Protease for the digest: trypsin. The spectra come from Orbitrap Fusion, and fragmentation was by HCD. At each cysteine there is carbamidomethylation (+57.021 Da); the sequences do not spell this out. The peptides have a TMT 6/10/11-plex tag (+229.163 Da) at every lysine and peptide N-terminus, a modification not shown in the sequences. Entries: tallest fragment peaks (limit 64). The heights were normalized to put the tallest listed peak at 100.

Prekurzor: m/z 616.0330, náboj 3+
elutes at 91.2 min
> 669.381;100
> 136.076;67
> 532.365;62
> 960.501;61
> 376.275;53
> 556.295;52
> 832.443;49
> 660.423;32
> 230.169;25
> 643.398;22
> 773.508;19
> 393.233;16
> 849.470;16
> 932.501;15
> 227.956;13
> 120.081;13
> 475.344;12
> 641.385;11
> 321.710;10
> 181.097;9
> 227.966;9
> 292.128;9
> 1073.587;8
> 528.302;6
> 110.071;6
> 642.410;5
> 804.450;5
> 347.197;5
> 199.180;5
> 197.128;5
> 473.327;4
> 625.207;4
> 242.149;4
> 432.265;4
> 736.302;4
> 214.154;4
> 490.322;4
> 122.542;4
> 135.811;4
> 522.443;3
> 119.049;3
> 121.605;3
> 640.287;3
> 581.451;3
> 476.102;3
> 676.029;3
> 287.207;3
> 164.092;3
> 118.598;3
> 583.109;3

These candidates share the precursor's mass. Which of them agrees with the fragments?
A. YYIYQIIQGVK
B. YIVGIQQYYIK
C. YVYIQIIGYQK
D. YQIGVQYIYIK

Candidate A: YYIYQIIQGVK. Series b and y, matched ions: 11 for A, 2 for B, 2 for C and 2 for D.

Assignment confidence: 0.99
What each peak is:
136.076	imm. Y
214.154	int. QI-CO
230.169	tag ion
242.149	int. QI
292.128	int. YQ
376.275	y_1
393.233	b_1
475.344	y_2
528.302	a_2
532.365	y_3
556.295	b_2
641.385	a_3
642.410	y_4-H2O
643.398	y_4-NH3
660.423	y_4
669.381	b_3
773.508	y_5
804.450	a_4
832.443	b_4
932.501	a_5
960.501	b_5
1073.587	b_6